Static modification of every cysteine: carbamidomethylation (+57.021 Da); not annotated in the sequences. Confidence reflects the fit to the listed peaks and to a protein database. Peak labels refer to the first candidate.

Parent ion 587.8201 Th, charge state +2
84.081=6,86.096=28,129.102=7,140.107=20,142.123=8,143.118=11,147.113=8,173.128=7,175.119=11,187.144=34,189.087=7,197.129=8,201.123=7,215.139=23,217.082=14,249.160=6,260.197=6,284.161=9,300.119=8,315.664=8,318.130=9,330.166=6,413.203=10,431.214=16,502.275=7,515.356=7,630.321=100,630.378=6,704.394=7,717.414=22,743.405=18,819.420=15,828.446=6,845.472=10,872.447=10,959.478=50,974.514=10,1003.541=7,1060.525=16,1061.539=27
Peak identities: immonium K-NH3 (84.081), immonium L/I (86.096), y1-H2O (129.102), y1 (147.113), a2 (173.128), b2 (201.123), y2 (260.197), b3 (330.166), y4 (515.356), y5 (630.378), y6 (717.414), y7-NH3 (828.446), y7 (845.472), y8 (974.514), y9 (1061.539)
Top candidate: ISEQSDAK(prop)LK
Conf.: 90%
Intensity explained: 27%
Bonds covered: 8 of 9
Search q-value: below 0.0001
Observed mass: 1173.626 Da

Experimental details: The study covers Escherichia coli and Homo sapiens. Experimental condition: strain: A549; material: cells; treatment: 4% formaldehyde fixation; dose: 1 mM labeling reagent; time: 30 min labeling; medium: Ham's F-12K with 10% FBS. enzyme=trypsin. MS2 spectra: HCD, acquired on Orbitrap Eclipse.